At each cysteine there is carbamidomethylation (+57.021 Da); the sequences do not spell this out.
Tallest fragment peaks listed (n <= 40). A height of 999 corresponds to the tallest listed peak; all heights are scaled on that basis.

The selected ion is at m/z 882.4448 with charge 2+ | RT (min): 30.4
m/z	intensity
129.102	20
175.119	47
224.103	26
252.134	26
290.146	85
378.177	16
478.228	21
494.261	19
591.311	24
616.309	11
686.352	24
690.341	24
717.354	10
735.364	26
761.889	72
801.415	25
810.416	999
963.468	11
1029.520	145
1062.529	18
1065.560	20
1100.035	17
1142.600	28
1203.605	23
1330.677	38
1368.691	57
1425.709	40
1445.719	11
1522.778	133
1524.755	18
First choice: GSPPGPELPIETALDDR 0.99
Modifications: none
Precursor mass error: +0.7 ppm
Explained intensity: 90%
Backbone bonds with an ion: 9 of 16
Organism: Homo sapiens
Neutral mass: 1762.875 Da
Residues the ladder does not order: G1-S2, P6-E7, P9-E11, T12-D15
Marked peaks: 810.416 (y15²⁺), 1029.520 (y9), 1522.778 (y14), 290.146 (y2), 761.889 (y14²⁺), 1368.691 (y12), 175.119 (y1), 1425.709 (y13), 1142.600 (y10), 252.134 (int PPG), 735.364 (b8), 224.103 (b3-H2O), 801.415 (y15-H2O²⁺), 591.311 (int PPGPEL), 690.341 (y6), 478.228 (int PPGPE), 494.261 (int PGPEL), 378.177 (b5-H2O), 717.354 (b8-H2O)

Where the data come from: Species: Homo sapiens. The sample: run type: fraction series; strain: Hep3B; material: cells; health: hepatocellular carcinoma; method: Q Exactive, data-dependent LC-MS/MS; fraction: fraction 23. Precursors were fragmented using HCD.